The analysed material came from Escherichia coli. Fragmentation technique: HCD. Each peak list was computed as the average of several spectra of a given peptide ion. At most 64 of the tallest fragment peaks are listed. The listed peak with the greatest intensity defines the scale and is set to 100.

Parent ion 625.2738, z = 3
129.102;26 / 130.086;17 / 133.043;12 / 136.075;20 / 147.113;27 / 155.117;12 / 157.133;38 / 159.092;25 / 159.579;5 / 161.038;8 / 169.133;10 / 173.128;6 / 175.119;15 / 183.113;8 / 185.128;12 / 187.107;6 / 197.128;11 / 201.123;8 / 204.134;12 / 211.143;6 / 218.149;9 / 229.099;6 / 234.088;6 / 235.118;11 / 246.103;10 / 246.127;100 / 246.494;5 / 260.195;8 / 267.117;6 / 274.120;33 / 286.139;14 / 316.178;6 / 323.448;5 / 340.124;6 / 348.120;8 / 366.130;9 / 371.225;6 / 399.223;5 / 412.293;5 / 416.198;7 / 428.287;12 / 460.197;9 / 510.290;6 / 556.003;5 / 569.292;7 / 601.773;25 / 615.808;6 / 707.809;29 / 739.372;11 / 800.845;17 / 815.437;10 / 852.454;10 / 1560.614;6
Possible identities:
* C(cam)LWPDNQEPERNC(cam)R (confidence 90%)
Mods: carbamidomethylation on C1 and carbamidomethylation on C13; Intensity explained: 39%; From protein: Sulfur carrier protein ThiS adenylyltransferase (thiF, P30138); Species: Escherichia coli; Order not shown by the fragments: C1-L2, P4-D5, N6-E8, P9-C13
Matched peaks: {"a1": 133.043, "Imm-W": 159.092, "y1": 175.119, "a2": 246.127, "b2": 274.120, "y6++": 416.198, "b3": 460.197, "y9++": 601.773, "y11++": 707.809, "y12++": 800.845}